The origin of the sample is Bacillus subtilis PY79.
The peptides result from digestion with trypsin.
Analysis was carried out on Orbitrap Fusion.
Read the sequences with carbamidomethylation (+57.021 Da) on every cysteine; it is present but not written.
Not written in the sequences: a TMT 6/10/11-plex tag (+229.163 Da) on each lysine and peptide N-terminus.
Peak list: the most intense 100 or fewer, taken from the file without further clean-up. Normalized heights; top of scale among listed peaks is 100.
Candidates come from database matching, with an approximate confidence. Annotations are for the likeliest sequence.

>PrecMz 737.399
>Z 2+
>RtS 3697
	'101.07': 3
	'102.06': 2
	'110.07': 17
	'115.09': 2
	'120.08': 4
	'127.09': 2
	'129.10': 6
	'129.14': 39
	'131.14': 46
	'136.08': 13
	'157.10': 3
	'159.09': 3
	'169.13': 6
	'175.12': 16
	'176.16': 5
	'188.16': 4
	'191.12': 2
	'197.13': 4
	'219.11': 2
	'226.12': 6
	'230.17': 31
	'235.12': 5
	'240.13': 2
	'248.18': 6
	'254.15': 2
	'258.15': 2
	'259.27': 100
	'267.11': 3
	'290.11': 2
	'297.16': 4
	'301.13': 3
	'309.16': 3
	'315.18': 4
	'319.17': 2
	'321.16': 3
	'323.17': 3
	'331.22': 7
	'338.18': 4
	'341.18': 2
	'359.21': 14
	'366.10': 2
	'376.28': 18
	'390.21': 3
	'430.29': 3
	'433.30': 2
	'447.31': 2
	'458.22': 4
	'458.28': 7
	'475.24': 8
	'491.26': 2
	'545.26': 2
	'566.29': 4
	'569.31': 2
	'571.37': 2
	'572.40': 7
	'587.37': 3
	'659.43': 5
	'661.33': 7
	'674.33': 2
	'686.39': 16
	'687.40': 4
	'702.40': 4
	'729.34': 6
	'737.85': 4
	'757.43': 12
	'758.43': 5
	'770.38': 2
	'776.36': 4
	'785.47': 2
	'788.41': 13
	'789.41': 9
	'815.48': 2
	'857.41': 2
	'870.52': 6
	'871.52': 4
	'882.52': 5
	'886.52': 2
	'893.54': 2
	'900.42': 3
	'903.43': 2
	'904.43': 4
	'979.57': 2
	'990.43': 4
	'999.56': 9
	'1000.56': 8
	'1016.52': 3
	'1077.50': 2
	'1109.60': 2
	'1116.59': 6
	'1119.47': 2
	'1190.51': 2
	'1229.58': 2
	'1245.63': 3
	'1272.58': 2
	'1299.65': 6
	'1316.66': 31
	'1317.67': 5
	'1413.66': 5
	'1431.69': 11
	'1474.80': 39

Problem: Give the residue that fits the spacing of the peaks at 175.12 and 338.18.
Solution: Here the gap is 163.06, a match for tyrosine (Y) with its residue mass of 163.06.

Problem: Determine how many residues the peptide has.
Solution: Residues: 10.

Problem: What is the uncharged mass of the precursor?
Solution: 1472.783 Da, where the mass equals 2 times (m/z − 1.00728).

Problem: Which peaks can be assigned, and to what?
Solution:
  175.12 y1 +R
  338.18 y2 +Y
  475.24 y3 +H
  788.41 y6 +AIE
  903.43 y7 +D
  1016.52 y8 +I
  359.21 b1 +E
  458.28 b2 +V
  571.37 b3 +I
  686.39 b4 +D
  757.43 b5 +A
  870.52 b6 +I
  999.56 b7 +E
  321.16 y2-NH3
  458.22 y3-NH3
  331.22 a1
  430.29 a2
  102.06 imm. E
  110.07 imm. H
  136.08 imm. Y
  230.17 tag ion
  129.14 reporter
  131.14 reporter
  687.40 b4 13C
  758.43 b5 13C
  789.41 y6 13C
  871.52 b6 13C
  1000.56 b7 13C

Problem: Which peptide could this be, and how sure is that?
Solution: EVIDAIEHYR
Conf.: confident, 99%
Other contenders: n/a

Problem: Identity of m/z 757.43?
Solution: m/z 757.43 is b5: the first 5 residues (EVIDA), charge 1+.

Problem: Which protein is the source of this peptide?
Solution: Uncharacterized protein YqeH (yqeH, P54453), residues 148 to 157.

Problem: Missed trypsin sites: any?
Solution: No.